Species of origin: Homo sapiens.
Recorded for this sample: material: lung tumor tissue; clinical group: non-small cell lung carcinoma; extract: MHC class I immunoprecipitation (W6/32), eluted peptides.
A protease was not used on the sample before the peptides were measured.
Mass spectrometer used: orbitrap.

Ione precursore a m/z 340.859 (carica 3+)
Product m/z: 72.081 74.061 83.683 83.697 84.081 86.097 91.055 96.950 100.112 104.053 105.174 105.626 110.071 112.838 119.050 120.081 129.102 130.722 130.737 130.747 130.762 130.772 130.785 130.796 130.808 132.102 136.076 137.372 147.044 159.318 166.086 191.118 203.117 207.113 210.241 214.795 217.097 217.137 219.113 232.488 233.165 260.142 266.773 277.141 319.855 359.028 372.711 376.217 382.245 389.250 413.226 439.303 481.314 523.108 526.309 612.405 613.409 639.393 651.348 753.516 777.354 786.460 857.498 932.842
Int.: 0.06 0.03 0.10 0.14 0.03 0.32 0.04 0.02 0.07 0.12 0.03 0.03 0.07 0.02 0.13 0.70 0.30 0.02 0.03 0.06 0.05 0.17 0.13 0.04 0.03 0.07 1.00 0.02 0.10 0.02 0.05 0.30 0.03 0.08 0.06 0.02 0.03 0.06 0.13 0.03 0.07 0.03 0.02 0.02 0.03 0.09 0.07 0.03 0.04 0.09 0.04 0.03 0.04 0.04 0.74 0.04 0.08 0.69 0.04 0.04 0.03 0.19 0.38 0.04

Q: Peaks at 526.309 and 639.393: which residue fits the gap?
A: The gap is 113.084, which matches leucine or isoleucine (L/I), residue mass 113.084.

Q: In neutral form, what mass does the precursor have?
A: The expression (m/z − 1.00728) × 3 evaluates to 1019.555 Da.

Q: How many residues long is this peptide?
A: The peptide is 8 residues long.

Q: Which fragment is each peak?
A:
132.10 → y1
389.25 → y3
526.31 → y4
639.39 → y5
786.46 → y6
857.50 → y7
217.10 → b2-18
207.11 → a2
191.12 → internal AF-28
219.11 → internal AF
74.06 → immonium T
86.10 → immonium L/I
110.07 → immonium H
120.08 → immonium F
136.08 → immonium Y

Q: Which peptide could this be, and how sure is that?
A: {"YAFLHRTL": "firm"}

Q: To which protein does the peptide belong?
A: DNA dC->dU-editing enzyme APOBEC-3F (APOBEC3F, Q8IUX4), residues 177 to 184 (shared; other genes: 1).